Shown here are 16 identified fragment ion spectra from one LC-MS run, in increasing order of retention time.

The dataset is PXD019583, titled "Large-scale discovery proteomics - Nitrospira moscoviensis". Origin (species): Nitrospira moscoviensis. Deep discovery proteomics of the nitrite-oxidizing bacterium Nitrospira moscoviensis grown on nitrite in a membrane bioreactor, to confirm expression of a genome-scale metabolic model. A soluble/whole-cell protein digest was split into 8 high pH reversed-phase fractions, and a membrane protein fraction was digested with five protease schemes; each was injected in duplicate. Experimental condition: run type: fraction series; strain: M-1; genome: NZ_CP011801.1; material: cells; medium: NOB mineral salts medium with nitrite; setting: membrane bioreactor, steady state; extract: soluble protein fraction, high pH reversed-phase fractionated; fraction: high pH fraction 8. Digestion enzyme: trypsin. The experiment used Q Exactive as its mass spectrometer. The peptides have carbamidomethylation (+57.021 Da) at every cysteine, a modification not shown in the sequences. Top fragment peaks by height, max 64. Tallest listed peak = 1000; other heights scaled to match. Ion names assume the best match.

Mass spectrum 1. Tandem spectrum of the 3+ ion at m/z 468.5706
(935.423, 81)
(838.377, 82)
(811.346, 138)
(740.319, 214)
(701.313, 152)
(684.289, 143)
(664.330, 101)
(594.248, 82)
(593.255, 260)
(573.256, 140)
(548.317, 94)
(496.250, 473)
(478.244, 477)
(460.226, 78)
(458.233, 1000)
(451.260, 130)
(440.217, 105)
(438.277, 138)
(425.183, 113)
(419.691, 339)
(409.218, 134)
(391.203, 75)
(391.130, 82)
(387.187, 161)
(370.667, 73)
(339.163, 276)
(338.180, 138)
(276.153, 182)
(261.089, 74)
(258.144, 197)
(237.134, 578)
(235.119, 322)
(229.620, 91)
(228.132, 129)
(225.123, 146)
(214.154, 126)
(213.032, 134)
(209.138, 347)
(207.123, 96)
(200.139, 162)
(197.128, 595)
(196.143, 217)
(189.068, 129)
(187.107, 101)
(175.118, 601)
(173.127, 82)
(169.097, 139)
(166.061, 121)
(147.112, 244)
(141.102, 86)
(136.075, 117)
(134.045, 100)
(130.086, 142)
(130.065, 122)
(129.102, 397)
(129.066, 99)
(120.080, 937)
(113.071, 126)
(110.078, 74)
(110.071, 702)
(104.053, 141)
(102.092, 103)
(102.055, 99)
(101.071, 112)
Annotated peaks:
* 458.233 = y4
* 110.071 = imm. H
* 175.118 = y1
* 419.691 = y7++
* 339.163 = b3-NH3
* 701.313 = y6
* 225.123 = b2-NH3
* 684.289 = y6-NH3
* 573.256 = y5
* 338.180 = b3-H2O
* 451.260 = b4-H2O
* 214.154 = a2
* 101.071 = a1
* 440.217 = y4-H2O
* 548.317 = b5-H2O
* 229.620 = y4++
* 838.377 = y7
* 935.423 = y8
Putative peptide: QLNLPHQDPADR
Assignment confidence: 99%
PTMs: none
Formula: C59H94N20O20
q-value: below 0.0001
Likely also present: HVTASPAFGMEEK, charge 3, m/z 468.56; its peaks: y1 147.112, b2 237.134, y2 276.153, b4 409.218, b5 496.250, y5 593.255, y6 740.319

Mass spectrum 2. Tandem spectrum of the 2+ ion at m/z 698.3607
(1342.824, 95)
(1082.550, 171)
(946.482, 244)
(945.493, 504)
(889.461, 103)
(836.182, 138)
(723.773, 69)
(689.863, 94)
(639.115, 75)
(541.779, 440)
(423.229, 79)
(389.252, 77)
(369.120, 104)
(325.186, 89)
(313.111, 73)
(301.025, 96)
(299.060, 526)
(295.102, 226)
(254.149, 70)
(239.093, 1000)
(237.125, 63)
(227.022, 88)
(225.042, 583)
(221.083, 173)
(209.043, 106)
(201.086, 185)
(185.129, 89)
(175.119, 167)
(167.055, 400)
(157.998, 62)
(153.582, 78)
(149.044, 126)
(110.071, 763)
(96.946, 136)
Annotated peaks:
* 110.071 = imm. H
* 945.493 = y8
* 541.779 = y9++
* 201.086 = b2
* 1082.550 = y9
* 175.119 = y1
* 389.252 = y3
Putative peptide: EAIHGEEIQTLR
Assignment confidence: 90%
PTMs: none
Formula: C59H98N18O21
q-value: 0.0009

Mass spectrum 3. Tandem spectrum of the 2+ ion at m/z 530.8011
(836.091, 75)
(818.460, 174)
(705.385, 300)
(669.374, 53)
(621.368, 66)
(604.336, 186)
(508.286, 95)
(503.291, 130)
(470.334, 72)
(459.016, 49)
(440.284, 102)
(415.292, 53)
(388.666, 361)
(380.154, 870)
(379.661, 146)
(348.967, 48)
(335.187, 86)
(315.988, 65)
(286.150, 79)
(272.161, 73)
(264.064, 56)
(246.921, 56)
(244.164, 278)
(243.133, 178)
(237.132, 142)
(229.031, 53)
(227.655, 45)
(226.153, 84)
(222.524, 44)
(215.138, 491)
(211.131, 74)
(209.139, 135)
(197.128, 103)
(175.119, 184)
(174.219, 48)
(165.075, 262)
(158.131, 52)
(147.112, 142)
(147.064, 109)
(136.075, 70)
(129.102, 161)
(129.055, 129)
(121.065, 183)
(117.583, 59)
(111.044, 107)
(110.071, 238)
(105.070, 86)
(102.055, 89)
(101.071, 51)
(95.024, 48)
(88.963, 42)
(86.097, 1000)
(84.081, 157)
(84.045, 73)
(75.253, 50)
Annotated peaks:
* 86.097 = imm. L/I
* 215.138 = a2
* 705.385 = y6
* 604.336 = y5
* 175.119 = y1
* 243.133 = b2
* 818.460 = y7
* 503.291 = y4
* 102.055 = a1
* 286.150 = y2-NH3
* 84.045 = imm. E-H2O
* 101.071 = imm. Q
Putative peptide: EIITTSIQR
Assignment confidence: 99%
PTMs: none
Formula: C45H81N13O16
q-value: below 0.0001

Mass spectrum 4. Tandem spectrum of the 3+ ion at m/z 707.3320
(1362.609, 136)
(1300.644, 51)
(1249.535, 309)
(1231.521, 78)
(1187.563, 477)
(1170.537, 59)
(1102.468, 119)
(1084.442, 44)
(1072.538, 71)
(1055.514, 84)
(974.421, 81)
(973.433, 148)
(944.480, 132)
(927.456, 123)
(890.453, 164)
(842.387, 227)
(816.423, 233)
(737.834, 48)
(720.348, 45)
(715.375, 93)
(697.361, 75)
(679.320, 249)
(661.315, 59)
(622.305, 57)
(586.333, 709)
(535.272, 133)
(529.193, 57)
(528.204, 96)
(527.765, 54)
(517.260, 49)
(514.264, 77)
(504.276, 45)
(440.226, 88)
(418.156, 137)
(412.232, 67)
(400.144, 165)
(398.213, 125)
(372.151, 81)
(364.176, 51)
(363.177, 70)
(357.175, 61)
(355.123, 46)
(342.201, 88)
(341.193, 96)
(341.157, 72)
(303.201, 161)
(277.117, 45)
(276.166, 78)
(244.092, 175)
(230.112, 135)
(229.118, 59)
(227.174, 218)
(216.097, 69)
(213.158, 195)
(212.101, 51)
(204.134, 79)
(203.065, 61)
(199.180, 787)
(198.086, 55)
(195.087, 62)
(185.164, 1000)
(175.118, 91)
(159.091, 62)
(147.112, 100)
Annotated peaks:
* 185.164 = a2
* 1249.535 = y11
* 679.320 = y7
* 842.387 = y8
* 213.158 = b2
* 973.433 = y9
* 418.156 = internal DSNT
* 1362.609 = y12
* 535.272 = y5
* 398.213 = y4
* 1102.468 = y10
* 147.112 = y1
* 341.193 = y3
* 204.134 = y2
* 1231.521 = y11-H2O
* 661.315 = y7-H2O
* 622.305 = y6
* 1084.442 = y10-H2O
Putative peptide: LVDSNTQIFEMYGSHGHGK
Assignment confidence: 99%
PTMs: none
Formula: C92H138N26O30S
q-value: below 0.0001

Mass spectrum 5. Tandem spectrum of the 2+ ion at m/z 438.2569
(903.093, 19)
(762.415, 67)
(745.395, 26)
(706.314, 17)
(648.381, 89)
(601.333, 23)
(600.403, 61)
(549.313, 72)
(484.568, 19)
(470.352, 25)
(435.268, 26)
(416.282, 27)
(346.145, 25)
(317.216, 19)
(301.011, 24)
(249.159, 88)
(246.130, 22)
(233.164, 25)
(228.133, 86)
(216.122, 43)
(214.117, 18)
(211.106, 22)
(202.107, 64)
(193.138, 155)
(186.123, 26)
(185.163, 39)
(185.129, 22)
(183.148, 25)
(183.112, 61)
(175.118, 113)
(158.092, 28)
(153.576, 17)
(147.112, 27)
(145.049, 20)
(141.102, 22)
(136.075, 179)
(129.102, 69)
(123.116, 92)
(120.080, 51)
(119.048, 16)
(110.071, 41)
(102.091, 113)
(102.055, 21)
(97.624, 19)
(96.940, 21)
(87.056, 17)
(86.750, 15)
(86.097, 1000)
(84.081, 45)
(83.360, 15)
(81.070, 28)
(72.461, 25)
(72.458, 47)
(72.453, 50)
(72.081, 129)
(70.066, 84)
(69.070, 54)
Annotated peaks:
* 86.097 = imm. L/I
* 72.081 = imm. V
* 175.118 = y1
* 648.381 = y5
* 228.133 = b2
* 549.313 = y4
* 762.415 = y6
* 120.080 = imm. F
* 158.092 = y1-NH3
* 435.268 = y3
* 186.123 = internal NV-CO
* 745.395 = y6-NH3
* 211.106 = b2-NH3
* 214.117 = internal NV
* 87.056 = imm. N
Putative peptide: INVNFLR
Assignment confidence: 99%
PTMs: none
Formula: C40H66N12O10
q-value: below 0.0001

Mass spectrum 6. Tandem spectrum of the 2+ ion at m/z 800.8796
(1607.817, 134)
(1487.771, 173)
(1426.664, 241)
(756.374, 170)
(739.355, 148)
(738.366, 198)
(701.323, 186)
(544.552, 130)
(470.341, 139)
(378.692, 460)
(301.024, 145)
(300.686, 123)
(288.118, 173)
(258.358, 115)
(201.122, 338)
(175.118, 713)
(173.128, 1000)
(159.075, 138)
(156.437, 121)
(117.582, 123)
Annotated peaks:
* 173.128 = a2
* 175.118 = y1
* 201.122 = b2
* 1426.664 = b12
* 738.366 = y5-H2O
* 288.118 = internal TGE
* 756.374 = y5
* 739.355 = y5-NH3
* 159.075 = internal TG
Putative peptide: TVTGELEDYRFDR
Assignment confidence: 90%
PTMs: none
Formula: C69H105N19O25
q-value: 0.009

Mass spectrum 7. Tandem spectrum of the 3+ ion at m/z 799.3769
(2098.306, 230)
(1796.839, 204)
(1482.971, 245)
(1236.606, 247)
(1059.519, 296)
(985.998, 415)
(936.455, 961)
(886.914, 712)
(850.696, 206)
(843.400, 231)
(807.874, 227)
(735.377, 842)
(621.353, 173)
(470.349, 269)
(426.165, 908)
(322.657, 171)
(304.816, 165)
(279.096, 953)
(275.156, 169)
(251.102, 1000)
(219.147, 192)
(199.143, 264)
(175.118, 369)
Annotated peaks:
* 251.102 = a2
* 936.455 = y16++
* 279.096 = b2
* 426.165 = b3
* 735.377 = y6
* 886.914 = y15++
* 175.118 = y1
* 1059.519 = y18++
* 199.143 = internal VV
* 843.400 = y14++
* 807.874 = y13++
Putative peptide: DYFVVSAHREENVDSPTQFR
Assignment confidence: 90%
PTMs: none
Formula: C105H154N30O35
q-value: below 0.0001

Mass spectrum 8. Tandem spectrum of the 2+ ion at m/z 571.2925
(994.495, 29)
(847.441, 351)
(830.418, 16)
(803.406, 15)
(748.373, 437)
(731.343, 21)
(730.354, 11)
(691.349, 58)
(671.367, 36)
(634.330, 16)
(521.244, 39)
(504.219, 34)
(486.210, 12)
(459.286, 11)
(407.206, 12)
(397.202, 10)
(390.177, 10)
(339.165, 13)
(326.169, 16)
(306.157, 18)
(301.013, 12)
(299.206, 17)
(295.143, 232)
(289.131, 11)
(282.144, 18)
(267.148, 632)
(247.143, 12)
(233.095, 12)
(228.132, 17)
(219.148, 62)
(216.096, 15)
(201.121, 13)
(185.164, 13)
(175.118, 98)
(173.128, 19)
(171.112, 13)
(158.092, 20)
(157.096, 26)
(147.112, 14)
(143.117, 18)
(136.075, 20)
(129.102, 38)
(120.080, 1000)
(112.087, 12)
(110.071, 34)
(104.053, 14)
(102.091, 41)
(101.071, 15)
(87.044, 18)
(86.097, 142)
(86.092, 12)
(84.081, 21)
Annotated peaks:
* 120.080 = imm. F
* 267.148 = a2
* 748.373 = y7
* 847.441 = y8
* 295.143 = b2
* 86.097 = imm. L/I
* 175.118 = y1
* 219.148 = internal FV-CO
* 691.349 = y6
* 521.244 = y4
* 129.102 = internal VG-CO
* 504.219 = y4-NH3
* 157.096 = internal VG
* 731.343 = y7-NH3
* 158.092 = y1-NH3
* 143.117 = internal GI-CO
* 306.157 = y2
* 228.132 = internal IN
* 634.330 = y5
* 830.418 = y8-NH3
* 216.096 = internal NT
* 104.053 = imm. M
* 171.112 = internal GI
* 247.143 = internal FV
* 407.206 = y3
* 233.095 = internal TM
* 112.087 = imm. R-NH3
* 289.131 = y2-NH3
* 730.354 = y7-H2O
* 390.177 = y3-NH3
Putative peptide: FFVGGINTMR
Assignment confidence: 99%
PTMs: none
Formula: C52H80N14O13S
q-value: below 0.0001

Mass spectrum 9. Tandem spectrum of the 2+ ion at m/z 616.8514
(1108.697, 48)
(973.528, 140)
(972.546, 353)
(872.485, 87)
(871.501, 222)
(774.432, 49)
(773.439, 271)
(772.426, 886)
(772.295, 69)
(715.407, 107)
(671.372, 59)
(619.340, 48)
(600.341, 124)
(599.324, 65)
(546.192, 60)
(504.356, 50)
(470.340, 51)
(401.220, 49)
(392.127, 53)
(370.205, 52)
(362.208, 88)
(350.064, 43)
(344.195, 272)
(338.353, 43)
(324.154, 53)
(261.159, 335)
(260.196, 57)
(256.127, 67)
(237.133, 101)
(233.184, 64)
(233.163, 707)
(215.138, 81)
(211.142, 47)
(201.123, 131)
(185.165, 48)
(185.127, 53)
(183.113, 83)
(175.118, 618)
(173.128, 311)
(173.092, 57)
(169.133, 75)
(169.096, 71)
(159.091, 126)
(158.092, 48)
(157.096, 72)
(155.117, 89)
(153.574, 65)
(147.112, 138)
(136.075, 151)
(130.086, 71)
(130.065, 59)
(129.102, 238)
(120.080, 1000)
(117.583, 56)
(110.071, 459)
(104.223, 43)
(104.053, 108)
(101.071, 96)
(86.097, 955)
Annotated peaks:
* 120.080 = imm. F
* 86.097 = imm. L/I
* 772.426 = y8
* 233.163 = a2
* 175.118 = y1
* 972.546 = y10
* 261.159 = b2
* 173.128 = internal TV-CO
* 344.195 = b3-H2O
* 129.102 = internal VG-CO
* 871.501 = y9
* 201.123 = internal TV
* 715.407 = y7
* 362.208 = b3
* 183.113 = internal TV-H2O
* 215.138 = internal LT
* 157.096 = internal VG
* 185.127 = internal AL
* 158.092 = y1-NH3
Putative peptide: FLTVGGAALLDR
Assignment confidence: 90%
PTMs: none
Formula: C56H93N15O16
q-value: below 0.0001

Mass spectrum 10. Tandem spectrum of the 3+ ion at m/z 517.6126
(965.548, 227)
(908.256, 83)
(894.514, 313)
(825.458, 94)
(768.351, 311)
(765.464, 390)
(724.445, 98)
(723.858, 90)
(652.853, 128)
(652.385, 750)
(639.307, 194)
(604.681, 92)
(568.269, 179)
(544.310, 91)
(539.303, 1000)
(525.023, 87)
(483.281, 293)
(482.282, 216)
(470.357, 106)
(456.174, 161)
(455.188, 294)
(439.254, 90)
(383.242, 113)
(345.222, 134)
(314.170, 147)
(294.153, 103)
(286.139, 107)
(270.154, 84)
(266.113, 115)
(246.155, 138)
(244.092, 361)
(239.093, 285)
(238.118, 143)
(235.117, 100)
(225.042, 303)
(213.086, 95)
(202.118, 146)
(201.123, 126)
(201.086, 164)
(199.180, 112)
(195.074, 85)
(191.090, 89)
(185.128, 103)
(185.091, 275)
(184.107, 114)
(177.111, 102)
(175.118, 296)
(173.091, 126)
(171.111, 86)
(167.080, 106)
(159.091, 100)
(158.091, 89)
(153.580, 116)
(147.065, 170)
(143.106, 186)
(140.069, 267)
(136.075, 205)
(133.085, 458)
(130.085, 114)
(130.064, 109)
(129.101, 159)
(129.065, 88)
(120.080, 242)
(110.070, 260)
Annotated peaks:
* 539.303 = y5
* 652.385 = y6
* 765.464 = y7
* 244.092 = internal AGD
* 894.514 = y8
* 768.351 = b8-H2O
* 175.118 = y1
* 455.188 = b5-H2O
* 483.281 = y9++
* 110.070 = imm. H
* 965.548 = y9
* 482.282 = y4
* 639.307 = b7-H2O
* 568.269 = b6-H2O
* 201.086 = internal AE
* 456.174 = b5-NH3
* 314.170 = internal LAE
* 202.118 = a2
* 246.155 = y2
* 345.222 = y3
* 652.853 = y13-NH3++
* 173.091 = internal TA
* 383.242 = y7++
* 286.139 = internal GDL
* 185.128 = internal LA
* 294.153 = internal GHV
* 213.086 = b2-NH3
* 158.091 = y1-NH3
* 129.065 = internal AG
* 171.111 = internal LG
* 270.154 = y5++
Putative peptide: QTAGDLAELLGHVAR
Assignment confidence: 99%
PTMs: none
Formula: C66H111N21O22
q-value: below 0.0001

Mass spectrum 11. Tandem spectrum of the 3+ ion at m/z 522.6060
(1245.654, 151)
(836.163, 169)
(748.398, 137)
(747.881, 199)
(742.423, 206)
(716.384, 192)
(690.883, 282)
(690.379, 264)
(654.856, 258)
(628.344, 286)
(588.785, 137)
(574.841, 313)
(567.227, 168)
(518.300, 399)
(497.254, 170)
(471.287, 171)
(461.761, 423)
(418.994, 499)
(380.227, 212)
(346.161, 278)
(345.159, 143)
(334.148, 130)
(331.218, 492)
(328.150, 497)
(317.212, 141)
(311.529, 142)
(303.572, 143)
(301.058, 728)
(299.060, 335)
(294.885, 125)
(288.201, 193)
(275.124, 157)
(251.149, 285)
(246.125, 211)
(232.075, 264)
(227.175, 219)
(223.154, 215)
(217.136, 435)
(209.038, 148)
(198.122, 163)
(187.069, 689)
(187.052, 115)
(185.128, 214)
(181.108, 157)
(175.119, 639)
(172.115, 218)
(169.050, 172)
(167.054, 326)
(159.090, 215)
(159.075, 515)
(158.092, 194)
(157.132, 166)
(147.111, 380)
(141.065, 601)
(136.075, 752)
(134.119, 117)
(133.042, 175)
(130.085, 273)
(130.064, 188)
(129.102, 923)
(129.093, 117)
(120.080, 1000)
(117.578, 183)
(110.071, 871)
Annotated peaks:
* 136.075 = imm. Y
* 187.069 = b2
* 175.119 = y1
* 159.075 = a2
* 331.218 = y2
* 461.761 = y7++
* 518.300 = y8++
* 574.841 = y9++
* 628.344 = y5-H2O
* 690.883 = y11++ isotope
* 690.379 = y11++
* 654.856 = y10++
* 380.227 = y6++
* 742.423 = y6-NH3
* 747.881 = y12++
* 158.092 = y1-NH3
* 133.042 = imm. C(cam)
* 345.159 = internal ACL
Putative peptide: ADACLLYLLSDRR
Assignment confidence: 99%
PTMs: only the fixed ones
Formula: C67H112N20O21S
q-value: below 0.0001

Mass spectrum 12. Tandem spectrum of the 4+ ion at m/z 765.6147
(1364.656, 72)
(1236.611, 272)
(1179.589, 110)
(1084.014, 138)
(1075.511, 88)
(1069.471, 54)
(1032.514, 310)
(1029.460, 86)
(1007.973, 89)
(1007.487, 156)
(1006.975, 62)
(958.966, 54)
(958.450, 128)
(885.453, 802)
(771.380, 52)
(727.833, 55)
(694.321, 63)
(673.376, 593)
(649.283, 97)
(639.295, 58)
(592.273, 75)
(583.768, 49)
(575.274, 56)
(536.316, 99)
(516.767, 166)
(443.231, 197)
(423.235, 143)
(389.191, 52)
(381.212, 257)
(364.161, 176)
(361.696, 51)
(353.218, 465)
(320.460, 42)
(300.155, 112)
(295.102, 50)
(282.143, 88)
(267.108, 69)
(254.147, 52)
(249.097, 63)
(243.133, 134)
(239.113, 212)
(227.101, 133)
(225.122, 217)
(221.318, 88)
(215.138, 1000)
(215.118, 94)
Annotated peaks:
* 215.138 = a2
* 885.453 = y7
* 673.376 = y5
* 1032.514 = y8
* 1236.611 = y10
* 381.212 = b4-H2O
* 225.122 = b2-H2O
* 239.113 = internal EH-CO
* 443.231 = y7++
* 364.161 = internal PEH
* 516.767 = y8++
* 423.235 = y3
* 1084.014 = y19++
* 243.133 = b2
* 227.101 = internal PE
* 958.450 = y16++
* 300.155 = b3
* 1179.589 = y9
* 536.316 = y4
* 282.143 = b3-H2O
* 1075.511 = y19-NH3++
* 1029.460 = b10-H2O
* 1364.656 = y11
* 267.108 = internal EH
* 249.097 = internal EH-H2O
* 1006.975 = y17++
* 639.295 = y16+++
* 389.191 = internal HPGP
* 771.380 = y6-NH3
Putative peptide: EIGVMPEHPGPPPENNQGFFPDHLFTR
Assignment confidence: 99%
PTMs: none
Formula: C139H199N37O40S
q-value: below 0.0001

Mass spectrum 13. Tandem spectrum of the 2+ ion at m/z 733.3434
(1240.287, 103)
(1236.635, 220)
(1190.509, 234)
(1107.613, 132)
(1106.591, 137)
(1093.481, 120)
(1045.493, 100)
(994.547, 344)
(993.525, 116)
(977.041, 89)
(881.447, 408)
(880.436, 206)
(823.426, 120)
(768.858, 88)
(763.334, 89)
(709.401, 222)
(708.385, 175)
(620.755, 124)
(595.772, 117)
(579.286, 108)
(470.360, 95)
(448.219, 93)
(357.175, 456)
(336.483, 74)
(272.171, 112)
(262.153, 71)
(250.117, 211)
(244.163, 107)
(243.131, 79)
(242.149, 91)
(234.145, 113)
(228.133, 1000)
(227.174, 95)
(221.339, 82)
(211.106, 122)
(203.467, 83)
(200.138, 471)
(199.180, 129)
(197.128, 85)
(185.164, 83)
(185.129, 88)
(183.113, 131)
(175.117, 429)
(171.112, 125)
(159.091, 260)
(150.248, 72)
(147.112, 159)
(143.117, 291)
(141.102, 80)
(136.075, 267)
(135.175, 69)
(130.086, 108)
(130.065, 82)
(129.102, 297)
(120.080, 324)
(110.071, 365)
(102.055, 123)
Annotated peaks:
* 228.133 = b2
* 200.138 = a2
* 175.117 = y1
* 110.071 = imm. H
* 102.055 = imm. E
* 211.106 = b2-NH3
* 262.153 = y2
Putative peptide: LNPGEDPLHCASR
Assignment confidence: 90%
PTMs: only the fixed ones
Formula: C60H96N20O21S
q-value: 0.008

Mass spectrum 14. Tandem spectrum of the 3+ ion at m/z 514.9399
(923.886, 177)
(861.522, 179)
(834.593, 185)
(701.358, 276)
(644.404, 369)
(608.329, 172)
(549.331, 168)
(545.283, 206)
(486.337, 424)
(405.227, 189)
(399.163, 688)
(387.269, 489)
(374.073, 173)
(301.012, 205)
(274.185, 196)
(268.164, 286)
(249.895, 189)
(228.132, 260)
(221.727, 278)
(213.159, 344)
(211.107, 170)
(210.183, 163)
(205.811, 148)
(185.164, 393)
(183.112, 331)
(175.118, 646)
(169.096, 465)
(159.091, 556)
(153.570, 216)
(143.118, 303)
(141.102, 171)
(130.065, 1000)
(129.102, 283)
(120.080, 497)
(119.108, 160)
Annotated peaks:
* 399.163 = internal PWD
* 175.118 = y1
* 159.091 = imm. W
* 387.269 = y3
* 486.337 = y4
* 644.404 = y6
* 228.132 = b2
* 274.185 = y2
* 211.107 = b2-NH3
Putative peptide: LNPWDMAAGTVLVR
Assignment confidence: 90%
PTMs: none
Formula: C69H111N19O19S
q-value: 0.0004

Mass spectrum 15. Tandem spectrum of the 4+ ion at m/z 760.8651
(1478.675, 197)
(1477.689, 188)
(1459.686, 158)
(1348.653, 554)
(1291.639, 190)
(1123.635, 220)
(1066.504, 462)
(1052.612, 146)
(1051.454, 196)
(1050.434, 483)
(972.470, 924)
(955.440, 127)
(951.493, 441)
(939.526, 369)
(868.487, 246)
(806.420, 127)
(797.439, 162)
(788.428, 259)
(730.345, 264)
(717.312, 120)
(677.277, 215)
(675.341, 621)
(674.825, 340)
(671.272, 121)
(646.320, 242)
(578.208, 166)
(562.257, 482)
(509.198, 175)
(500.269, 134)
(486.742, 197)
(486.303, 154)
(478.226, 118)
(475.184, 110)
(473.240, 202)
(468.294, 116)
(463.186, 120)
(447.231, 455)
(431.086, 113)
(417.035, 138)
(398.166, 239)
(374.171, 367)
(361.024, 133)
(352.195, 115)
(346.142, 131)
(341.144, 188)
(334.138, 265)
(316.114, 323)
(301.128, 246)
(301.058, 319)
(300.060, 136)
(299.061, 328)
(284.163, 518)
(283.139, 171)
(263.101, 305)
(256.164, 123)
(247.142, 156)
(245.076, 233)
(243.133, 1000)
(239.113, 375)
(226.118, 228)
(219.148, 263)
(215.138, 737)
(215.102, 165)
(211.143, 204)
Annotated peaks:
* 243.133 = b2
* 215.138 = a2
* 675.341 = y5
* 1348.653 = y11
* 1050.434 = b9
* 562.257 = y4
* 1066.504 = y8
* 447.231 = y3
* 951.493 = y7
* 374.171 = b3
* 674.825 = y11++
* 316.114 = internal DEA
* 263.101 = internal FD
* 334.138 = internal AFD
* 730.345 = y12-H2O++
* 788.428 = y6
* 301.128 = internal YH
* 646.320 = y10++
* 398.166 = internal GPQD
* 245.076 = internal DE
* 226.118 = internal PQ
* 473.240 = b4
* 1291.639 = y10
* 1477.689 = y12
* 341.144 = internal PQD
* 283.139 = internal GPQ
* 215.102 = internal VD
* 1459.686 = y12-H2O
* 346.142 = internal MVD
* 717.312 = b6
* 475.184 = internal EMVD
Putative peptide: LEMVDEAFDVLSTIEGPQDYLLDYHK
Assignment confidence: 99%
PTMs: none
Formula: C137H206N30O46S
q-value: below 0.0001

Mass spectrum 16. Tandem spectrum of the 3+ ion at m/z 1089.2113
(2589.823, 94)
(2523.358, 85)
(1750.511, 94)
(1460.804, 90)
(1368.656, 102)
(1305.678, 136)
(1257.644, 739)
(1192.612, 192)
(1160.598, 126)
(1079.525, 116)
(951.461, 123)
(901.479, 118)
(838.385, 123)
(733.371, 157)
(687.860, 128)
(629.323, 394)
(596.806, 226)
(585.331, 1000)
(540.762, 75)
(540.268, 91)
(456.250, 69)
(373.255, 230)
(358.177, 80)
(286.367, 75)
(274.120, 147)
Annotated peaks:
* 585.331 = y5
* 1257.644 = y11
* 629.323 = y11++
* 373.255 = y3
* 596.806 = b10++
* 1192.612 = b10
* 733.371 = b12++
* 274.120 = internal LC
* 1305.678 = b11
* 1160.598 = y10
* 838.385 = b7
* 951.461 = b8
* 1079.525 = b9
* 1368.656 = y12-H2O
* 540.268 = b9++
* 2523.358 = y22-H2O
* 358.177 = internal PPY
Putative peptide: DMVQNHLLQLLCLVAMEPPYSLDPDVVR
Assignment confidence: 90%
PTMs: only the fixed ones
Formula: C144H233N37O43S3
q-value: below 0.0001